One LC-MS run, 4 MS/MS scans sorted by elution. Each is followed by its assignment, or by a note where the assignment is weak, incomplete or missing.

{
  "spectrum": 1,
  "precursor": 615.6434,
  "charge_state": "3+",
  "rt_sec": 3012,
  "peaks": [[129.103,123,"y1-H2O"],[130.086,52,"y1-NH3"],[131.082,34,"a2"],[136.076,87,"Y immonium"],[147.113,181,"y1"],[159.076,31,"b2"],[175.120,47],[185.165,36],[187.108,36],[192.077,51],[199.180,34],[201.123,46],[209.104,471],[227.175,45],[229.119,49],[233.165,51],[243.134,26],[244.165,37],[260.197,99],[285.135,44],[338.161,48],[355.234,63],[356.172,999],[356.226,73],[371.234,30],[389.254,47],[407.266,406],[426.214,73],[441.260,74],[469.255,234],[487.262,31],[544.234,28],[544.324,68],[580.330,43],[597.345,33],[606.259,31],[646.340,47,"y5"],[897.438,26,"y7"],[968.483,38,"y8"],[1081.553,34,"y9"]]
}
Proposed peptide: ASGNYATVIAHNPDTK(cm)K (0.35)
Precursor neutral mass: 1843.908 Da

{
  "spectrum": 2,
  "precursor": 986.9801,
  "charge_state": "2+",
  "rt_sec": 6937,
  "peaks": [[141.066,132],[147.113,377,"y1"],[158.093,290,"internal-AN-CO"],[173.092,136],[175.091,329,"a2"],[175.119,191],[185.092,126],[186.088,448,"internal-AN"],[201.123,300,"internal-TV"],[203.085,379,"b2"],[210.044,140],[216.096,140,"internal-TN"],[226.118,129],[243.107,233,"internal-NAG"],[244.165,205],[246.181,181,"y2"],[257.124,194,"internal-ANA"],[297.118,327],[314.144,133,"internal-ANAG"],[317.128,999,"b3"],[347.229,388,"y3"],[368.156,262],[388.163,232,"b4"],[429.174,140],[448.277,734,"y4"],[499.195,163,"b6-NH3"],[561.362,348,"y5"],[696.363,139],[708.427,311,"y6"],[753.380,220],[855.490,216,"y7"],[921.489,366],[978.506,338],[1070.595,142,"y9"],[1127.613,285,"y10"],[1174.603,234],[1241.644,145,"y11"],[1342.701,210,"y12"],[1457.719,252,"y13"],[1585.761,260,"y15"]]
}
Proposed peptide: MANAGADTNGSQFFITTVK (0.99)
Theoretical neutral mass: 1971.9360 Da
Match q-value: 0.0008
From protein: Peptidyl-prolyl cis-trans isomerase 5 (cyn-5, P52013)
Precursor neutral mass: 1971.946 Da
Cleavage: one end was not made by the enzyme
Order taken from the database: M1-A2, G5-A6, S11-Q12

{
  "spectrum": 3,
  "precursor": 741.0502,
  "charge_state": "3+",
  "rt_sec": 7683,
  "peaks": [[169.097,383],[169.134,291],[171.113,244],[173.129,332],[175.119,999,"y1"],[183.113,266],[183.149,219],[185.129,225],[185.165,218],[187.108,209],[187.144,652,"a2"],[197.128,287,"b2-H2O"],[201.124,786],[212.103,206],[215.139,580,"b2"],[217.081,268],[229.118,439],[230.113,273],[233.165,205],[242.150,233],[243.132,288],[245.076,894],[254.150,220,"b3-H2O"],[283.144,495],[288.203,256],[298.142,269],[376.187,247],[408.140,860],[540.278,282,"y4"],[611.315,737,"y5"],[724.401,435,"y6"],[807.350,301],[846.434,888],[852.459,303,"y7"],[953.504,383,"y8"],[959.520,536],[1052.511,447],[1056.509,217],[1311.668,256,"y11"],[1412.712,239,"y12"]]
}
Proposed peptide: LTGTLEGHTGW(ox)VTQIATYTR (0.40)
Precursor neutral mass: 2220.129 Da

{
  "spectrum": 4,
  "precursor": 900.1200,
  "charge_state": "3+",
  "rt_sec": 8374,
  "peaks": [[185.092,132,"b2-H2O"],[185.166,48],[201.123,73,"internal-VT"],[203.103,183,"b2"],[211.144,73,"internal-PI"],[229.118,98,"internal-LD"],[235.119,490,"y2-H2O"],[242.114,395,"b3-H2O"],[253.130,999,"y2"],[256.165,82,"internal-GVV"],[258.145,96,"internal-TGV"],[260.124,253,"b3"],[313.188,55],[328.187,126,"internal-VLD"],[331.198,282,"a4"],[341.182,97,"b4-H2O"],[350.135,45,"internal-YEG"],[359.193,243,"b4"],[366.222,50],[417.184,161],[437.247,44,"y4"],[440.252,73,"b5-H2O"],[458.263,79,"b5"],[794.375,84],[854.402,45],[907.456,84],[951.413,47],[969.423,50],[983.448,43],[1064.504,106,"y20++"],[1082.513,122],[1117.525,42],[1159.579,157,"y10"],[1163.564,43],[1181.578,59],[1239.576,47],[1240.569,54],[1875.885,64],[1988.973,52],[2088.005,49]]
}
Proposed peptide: TTGVVLDSGDGVTHTVPIYEGYALPH (0.90)
Theoretical neutral mass: 2697.3286 Da
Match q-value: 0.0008
Precursor neutral mass: 2697.338 Da
Cleavage: one end was not made by the enzyme
Order taken from the database: D7-V16, P17-Y22, A23-L24, P25-H26

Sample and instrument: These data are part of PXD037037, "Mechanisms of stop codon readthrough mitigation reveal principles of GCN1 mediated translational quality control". The study covers Caenorhabditis elegans and Homo sapiens. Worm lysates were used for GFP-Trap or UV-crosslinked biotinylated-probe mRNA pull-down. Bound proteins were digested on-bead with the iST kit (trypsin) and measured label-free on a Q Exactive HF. Digest: trypsin. The measurements used Q Exactive HF as the mass spectrometer and HCD for fragmentation.